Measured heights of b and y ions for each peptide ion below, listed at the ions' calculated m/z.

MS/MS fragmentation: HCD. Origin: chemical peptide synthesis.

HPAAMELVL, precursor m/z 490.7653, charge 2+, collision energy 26
132.102 30 y1
231.170 12 y2
235.119 6 b2
319.142 6 b6^2+
375.684 8 b7^2+
377.193 2 b4
508.234 2 b5
637.276 46 b6
750.360 100 b7
849.429 30 b8

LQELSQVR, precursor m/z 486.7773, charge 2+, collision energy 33
175.119 15 y1
242.150 36 b2
274.187 5 y2
371.193 8 b3
402.246 4 y3
430.235 2 y7^2+
489.278 26 y4
602.362 28 y5
731.405 100 y6
798.436 3 b7
859.463 11 y7

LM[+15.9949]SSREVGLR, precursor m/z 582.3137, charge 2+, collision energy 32
175.119 100 y1
261.127 12 b2
345.224 12 y3
408.738 16 y7^2+
444.293 37 y4
452.254 29 y8^2+
525.772 8 y9^2+
876.424 9 b8
903.501 11 y8
989.508 23 b9

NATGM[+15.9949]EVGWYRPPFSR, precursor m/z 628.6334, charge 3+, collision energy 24
175.119 1 y1
186.087 23 b2
287.135 5 b3
461.748 2 y7^2+
554.788 3 y8^2+
583.299 19 y9^2+
603.325 3 y5
632.833 9 y10^2+
697.354 14 y11^2+
770.872 14 y12^2+
799.383 74 y13^2+
849.906 100 y14^2+
885.425 3 y15^2+

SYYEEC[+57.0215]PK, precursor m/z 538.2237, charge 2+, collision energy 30
147.113 2 y1
244.166 19 y2
251.103 21 b2
404.196 11 y3
413.176 7 y6^2+
414.166 2 b3
494.708 1 y7^2+
533.239 21 y4
662.281 35 y5
672.251 1 b5
825.345 100 y6
988.408 1 y7

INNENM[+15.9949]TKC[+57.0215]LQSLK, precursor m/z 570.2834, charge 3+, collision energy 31
147.113 13 y1
228.134 19 b2
260.197 5 y2
342.177 1 b3
347.229 13 y3
438.752 1 y7^2+
475.287 7 y4
489.276 1 y8^2+
562.794 5 y9^2+
619.815 19 y10^2+
684.336 14 y11^2+
741.358 61 y12^2+
748.402 17 y6
781.869 10 b13^2+
798.379 100 y13^2+
876.497 5 y7
977.545 7 y8
1121.471 1 b9
1124.580 1 y9
1238.623 3 y10

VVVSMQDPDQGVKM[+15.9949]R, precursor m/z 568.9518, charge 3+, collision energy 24
175.119 1 y1
199.144 38 b2
298.213 6 b3
367.703 2 y6^2+
385.245 2 b4
425.216 1 y7^2+
450.249 1 y3
473.742 13 y8^2+
531.256 7 y9^2+
595.285 16 y10^2+
606.339 1 y5
644.344 1 b6
660.805 19 y11^2+
704.321 69 y12^2+
734.398 4 y6
753.856 100 y13^2+
759.371 1 b7
803.390 7 y14^2+
946.477 7 y8
1061.504 1 y9
1189.563 1 y10

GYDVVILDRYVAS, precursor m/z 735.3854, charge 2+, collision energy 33
106.050 6 y1
177.087 15 y2
221.092 24 b2
276.155 1 y3
336.119 100 b3
435.187 36 b4
439.219 1 y4
516.280 2 b9^2+
534.256 15 b5
595.320 13 y5
647.340 7 b6
647.346 7 b11^2+
710.347 22 y6
760.424 7 b7
823.431 37 y7
936.515 65 y8
1031.552 14 b9
1035.583 46 y9
1134.652 6 y10
1194.615 14 b10
1249.679 8 y11
1293.684 9 b11
1364.721 1 b12

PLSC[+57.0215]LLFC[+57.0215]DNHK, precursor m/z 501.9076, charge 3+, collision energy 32
147.113 14 y1
199.611 1 y3^2+
211.144 19 b2
284.172 18 y2
298.176 20 b3
337.140 10 y5^2+
398.215 18 y3
410.674 19 y6^2+
458.207 80 b4
467.216 4 y7^2+
513.242 23 y4
523.758 1 y8^2+
571.291 50 b5
603.773 5 y9^2+
647.289 9 y10^2+
673.272 78 y5
684.375 15 b6
703.831 5 y11^2+
820.341 100 y6
831.443 1 b7
933.425 29 y7
1046.509 9 y8

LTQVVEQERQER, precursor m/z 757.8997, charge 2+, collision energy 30
175.119 100 y1
215.139 8 b2
343.198 44 b3
423.215 52 y6^2+
432.220 29 y3
442.266 41 b4
487.736 4 y7^2+
537.270 4 y8^2+
541.334 15 b5
586.805 8 y9^2+
588.321 55 y4
650.834 31 y10^2+
670.377 12 b6
701.358 30 y11^2+
717.364 3 y5
845.422 22 y6
927.478 14 b8
974.465 7 y7
1073.533 7 y8
1083.579 17 b9
1211.638 5 b10
1340.680 67 b11

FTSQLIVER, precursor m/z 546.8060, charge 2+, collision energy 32
175.119 12 y1
249.123 19 b2
304.162 7 y2
379.232 1 y6^2+
403.230 24 y3
422.748 1 y7^2+
464.214 2 b4
473.272 1 y8^2+
516.314 44 y4
577.298 2 b5
629.398 51 y5
690.382 1 b6
757.457 20 y6
844.489 100 y7
945.536 24 y8

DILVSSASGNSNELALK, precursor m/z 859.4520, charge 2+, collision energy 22
147.113 47 y1
229.118 3 b2
260.197 65 y2
331.234 76 y3
342.202 12 b3
441.271 17 b4
444.318 32 y4
573.361 9 y5
686.372 16 b7
687.404 16 y6
745.396 2 y15^2+
773.404 14 b8
774.436 29 y7
830.425 4 b9
888.479 25 y8
944.468 7 b10
945.500 100 y9
1031.500 5 b11
1032.532 85 y10
1145.543 2 b12
1274.586 8 b13
1387.670 10 b14
1458.707 11 b15
1571.791 8 b16